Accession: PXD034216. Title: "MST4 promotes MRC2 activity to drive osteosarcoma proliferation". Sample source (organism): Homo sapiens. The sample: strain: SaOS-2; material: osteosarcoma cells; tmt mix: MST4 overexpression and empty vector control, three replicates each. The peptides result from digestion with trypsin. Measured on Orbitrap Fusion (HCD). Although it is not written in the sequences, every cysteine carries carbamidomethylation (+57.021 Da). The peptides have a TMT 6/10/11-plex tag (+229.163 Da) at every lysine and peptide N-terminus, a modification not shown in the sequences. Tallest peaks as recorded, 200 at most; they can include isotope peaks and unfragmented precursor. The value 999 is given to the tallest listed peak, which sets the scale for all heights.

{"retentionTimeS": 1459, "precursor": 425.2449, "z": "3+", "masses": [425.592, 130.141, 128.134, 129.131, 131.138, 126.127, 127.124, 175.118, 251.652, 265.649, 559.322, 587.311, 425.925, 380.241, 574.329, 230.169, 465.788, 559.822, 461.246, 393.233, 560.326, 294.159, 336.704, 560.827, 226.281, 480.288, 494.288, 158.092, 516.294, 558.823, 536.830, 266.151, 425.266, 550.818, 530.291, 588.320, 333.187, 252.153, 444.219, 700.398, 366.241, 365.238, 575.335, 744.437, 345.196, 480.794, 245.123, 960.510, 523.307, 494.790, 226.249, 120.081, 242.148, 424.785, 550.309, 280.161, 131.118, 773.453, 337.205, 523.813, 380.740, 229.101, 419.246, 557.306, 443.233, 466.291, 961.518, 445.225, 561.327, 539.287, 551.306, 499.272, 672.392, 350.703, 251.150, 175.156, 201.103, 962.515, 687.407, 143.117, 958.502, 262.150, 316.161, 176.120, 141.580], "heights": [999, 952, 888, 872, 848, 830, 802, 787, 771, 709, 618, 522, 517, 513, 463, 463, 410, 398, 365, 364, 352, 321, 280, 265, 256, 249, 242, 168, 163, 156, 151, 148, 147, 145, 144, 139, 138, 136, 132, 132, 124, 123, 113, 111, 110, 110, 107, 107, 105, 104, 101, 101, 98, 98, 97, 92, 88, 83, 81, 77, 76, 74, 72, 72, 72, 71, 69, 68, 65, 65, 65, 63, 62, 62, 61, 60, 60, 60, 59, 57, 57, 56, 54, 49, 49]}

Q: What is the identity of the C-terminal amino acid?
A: The residue is arginine (R).

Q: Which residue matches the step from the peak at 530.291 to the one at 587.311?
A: The residue mass of glycine (G) is 57.021, which matches the gap of 57.020.

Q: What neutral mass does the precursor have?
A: The expression (m/z − 1.00728) × 3 evaluates to 1272.713 Da.

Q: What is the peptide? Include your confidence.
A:
1) YHGILQASR (confidence 0.99)

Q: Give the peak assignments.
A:
ion	m/z
reporter	130.14
reporter	128.13
reporter	129.13
reporter	131.14
reporter	126.13
reporter	127.12
y1+	175.12
b2++	265.65
a3+	559.32
b3+	587.31
y5+	574.33
cleaved tag	230.17
y4+	461.25
b1+	393.23
a3+ isotope	560.33
b3++	294.16
y1-NH3+	158.09
b2++ isotope	266.15
b2+	530.29
b3+ isotope	588.32
y3+	333.19
y4-NH3+	444.22
b4+	700.40
a1+	365.24
y5+ isotope	575.34
y7+	744.44
y2-NH3+	245.12
internal LQ	242.15
b8++	550.31
prec-H2O+++	419.25
y5-NH3+	557.31
y4-H2O+	443.23
y4-NH3+ isotope	445.23
a3+ 2nd isotope	561.33
b4++	350.70
y6+	687.41
y2+	262.15
y3-NH3+	316.16
y1+ isotope	176.12

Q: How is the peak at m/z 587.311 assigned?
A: m/z 587.311, ion b3+, the first 3 residues (YHG), charge 1+.

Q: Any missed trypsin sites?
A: Missed sites: 0.

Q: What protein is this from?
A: Mitochondrial thiamine pyrophosphate carrier (SLC25A19, Q9HC21), residues 59 to 67.

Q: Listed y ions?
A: y1, y2, y3, y4, y5, y6 and y7.